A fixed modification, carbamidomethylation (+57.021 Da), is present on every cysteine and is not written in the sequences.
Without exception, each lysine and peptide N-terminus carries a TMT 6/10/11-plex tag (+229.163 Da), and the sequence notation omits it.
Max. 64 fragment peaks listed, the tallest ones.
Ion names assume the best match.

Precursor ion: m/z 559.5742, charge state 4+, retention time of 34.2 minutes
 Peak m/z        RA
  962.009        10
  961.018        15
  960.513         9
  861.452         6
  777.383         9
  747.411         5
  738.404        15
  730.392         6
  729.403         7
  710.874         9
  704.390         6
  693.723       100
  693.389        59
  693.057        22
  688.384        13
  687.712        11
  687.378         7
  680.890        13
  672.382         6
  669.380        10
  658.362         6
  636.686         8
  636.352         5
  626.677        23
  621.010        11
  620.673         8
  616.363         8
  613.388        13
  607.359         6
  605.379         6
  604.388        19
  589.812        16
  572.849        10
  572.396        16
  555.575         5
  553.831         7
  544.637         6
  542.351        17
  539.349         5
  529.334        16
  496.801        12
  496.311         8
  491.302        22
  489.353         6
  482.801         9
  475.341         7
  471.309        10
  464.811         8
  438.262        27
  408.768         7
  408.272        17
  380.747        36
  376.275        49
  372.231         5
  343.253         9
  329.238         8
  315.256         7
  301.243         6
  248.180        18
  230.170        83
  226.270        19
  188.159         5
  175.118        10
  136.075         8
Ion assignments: intact tag at 230.170, a1 at 301.243, b1 at 329.238, y4-17(2+) at 372.231, y1 at 376.275, y4(2+) at 380.747, b3(2+) at 408.272, y5(2+) at 438.262, b4(2+) at 464.811, y2 at 491.302, b5(2+) at 529.334, b10(3+) at 544.637, b6(2+) at 572.849, y8(2+) at 589.812, y3 at 604.388, b7-18(2+) at 607.359, b7(2+) at 616.363, b12(3+) at 620.673, b12(3+) iso1 at 621.010, y12(3+) at 636.352, y12(3+) iso1 at 636.686, b8-17(2+) at 672.382, b8(2+) at 680.890, y10(2+) at 710.874, b9-18(2+) at 729.403, b9(2+) at 738.404
Likeliest peptide: VKELESSEDRLDK (confidence 0.99)
PTMs: only the fixed ones; Molecular formula: C88[13C]12H170N21[15N]3O32; Monoisotopic mass: 2234.2727 Da; Explained intensity: 45%; Cleavages seen: 11 of 12; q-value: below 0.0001; Protein's organism: Homo sapiens; Order taken from the database: K2-E3

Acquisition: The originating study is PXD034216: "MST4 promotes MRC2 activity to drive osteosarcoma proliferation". The sample was taken from Homo sapiens. Sample conditions: strain: SaOS-2; material: osteosarcoma cells; tmt mix: MST4 overexpression and empty vector control, three replicates each. The protein sample was treated with trypsin for digestion. Instrument used: Orbitrap Fusion. Fragmentation used: HCD.